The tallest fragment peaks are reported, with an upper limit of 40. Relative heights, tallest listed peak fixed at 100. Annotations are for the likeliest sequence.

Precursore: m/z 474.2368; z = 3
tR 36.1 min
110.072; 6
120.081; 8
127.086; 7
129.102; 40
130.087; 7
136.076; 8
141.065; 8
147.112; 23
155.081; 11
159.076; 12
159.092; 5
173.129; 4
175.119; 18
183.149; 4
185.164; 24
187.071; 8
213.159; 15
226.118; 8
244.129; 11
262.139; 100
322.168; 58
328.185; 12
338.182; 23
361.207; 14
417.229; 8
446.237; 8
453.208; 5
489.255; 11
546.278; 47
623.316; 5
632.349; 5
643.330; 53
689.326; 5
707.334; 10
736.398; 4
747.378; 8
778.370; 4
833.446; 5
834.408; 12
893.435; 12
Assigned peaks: 175.119 [y1]; 489.255 [y3]; 546.278 [y4]; 643.330 [y5]; 322.168 [y5^2]; 707.334 [b7]; 778.370 [b8]; 689.326 [b7-18]; 226.118 [internal-GAP]; 120.081 [imm F]; 159.092 [imm W]
Assignment: N[Deamidated]GKFTTGAPGWQR
Confidence: 85%
Other candidates: another sequence or form [15%]
Molecular formula: C63H93N19O19 | Precursor mass error: -0.7 ppm | Matched intensity: 36% | Bonds covered: 5 of 12 | Measured neutral mass: 1419.689 Da

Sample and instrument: Biological source: Maribacter sp. MAR_2009_72. Sample details: strain: MAR_2009_72 (DSM 29384); material: cells; medium: HaHa_100V with 0.3 g/L casamino acids; treatment: galactose; dose: 2 g/L; time: harvest at OD600 0.25. Digestion of the proteins employed trypsin. Mass spectrometer: Q Exactive HF. Fragmentation method: HCD.